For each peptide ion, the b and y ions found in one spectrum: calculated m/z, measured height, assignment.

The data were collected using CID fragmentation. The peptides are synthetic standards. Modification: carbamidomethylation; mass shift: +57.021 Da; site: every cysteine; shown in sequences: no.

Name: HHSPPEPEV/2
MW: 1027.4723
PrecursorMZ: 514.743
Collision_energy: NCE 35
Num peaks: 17
230.109 1 b4 2+
247.129 2 y2
275.125 17 b2
343.156 3 b6 2+
344.182 99 y3
362.157 13 b3
391.683 14 b7 2+
456.204 76 b8 2+
459.210 3 b4
473.224 3 y4
556.263 1 b5
570.277 3 y5
667.330 32 y6
685.305 100 b6
754.362 8 y7
782.358 3 b7
911.401 2 b8

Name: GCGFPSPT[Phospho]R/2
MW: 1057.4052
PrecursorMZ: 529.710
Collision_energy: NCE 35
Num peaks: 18
175.119 4 y1
218.059 7 b2
270.613 3 y4 2+
275.081 9 b3
319.139 1 y5 2+
356.133 2 y2
421.184 1 y7 2+
422.149 55 b4
453.186 5 y3
501.199 8 y8 2+
519.202 4 b5
540.218 5 y4
606.234 6 b6
637.271 100 y5
703.287 2 b7
784.339 4 y6
841.360 14 y7
884.301 1 b8

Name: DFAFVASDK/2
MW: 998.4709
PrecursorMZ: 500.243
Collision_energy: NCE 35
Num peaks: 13
262.140 3 y2
263.103 49 b2
334.140 36 b3
349.172 16 y3
420.209 25 y4
442.729 3 y8 2+
481.208 28 b4
519.277 37 y5
580.277 15 b5
651.314 11 b6
666.346 55 y6
737.383 100 y7
738.346 38 b7

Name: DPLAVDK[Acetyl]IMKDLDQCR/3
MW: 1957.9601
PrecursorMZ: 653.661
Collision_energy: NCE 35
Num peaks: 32
213.087 2 b2
326.171 16 b3
335.150 3 y2
346.163 1 y5 2+
397.208 21 b4
463.208 15 y3
467.724 11 y7 2+
496.277 9 b5
513.270 2 b9 2+
533.244 3 y8 2+
577.318 9 b10 2+
578.235 29 y4
589.786 3 y9 2+
611.304 9 b6
634.831 38 b11 2+
674.839 7 y10 2+
691.319 13 y5
732.353 34 y11 2+
748.887 12 b13 2+
781.409 2 b7
781.887 96 y12 2+
806.346 16 y6
812.916 4 b14 2+
817.405 100 y13 2+
873.948 31 y14 2+
892.932 2 b15 2+
894.493 6 b8
1025.534 11 b9
1065.482 1 y8
1153.629 1 b10
1178.566 1 y9
1268.656 6 b11